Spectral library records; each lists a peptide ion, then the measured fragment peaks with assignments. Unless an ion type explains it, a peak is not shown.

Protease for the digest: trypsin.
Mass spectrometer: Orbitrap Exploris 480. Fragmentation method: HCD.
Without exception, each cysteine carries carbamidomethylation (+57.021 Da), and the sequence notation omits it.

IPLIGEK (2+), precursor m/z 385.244
129.102	47 "y1-H2O"
130.086	24 "y1-NH3"
143.118	20 "internal IG-CO"
147.113	43 "y1"
159.077	6 "internal GE-CO"
171.113	8 "internal IG"
183.149	75 "a2"
187.072	15 "internal GE"
199.180	13 "internal LI-CO"
211.144	57 "b2"
227.175	8 "internal LI"
258.144	9 "y2-H2O"
276.156	7 "y2"
284.199	4 "internal LIG"
300.155	8 "internal IGE"
324.229	10 "b3"
328.703	100 "y6++"
333.177	60 "y3"
381.249	6 "internal PLIG"
446.261	84 "y4"
510.291	11 "internal PLIGE"
559.345	68 "y5"
656.398	96 "y6"
Estimated probability: 99%

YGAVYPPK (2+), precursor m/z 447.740
129.102	14 "y1-H2O"
130.087	3 "y1-NH3"
136.076	100 "imm. Y"
147.114	7 "y1"
193.098	9 "a2"
221.092	21 "b2"
228.135	4 "internal GAV"
244.166	15 "y2"
292.130	11 "b3"
341.218	63 "y3"
504.283	15 "y4"
674.394	5 "y6"
731.409	23 "y7"
Estimated probability: 99%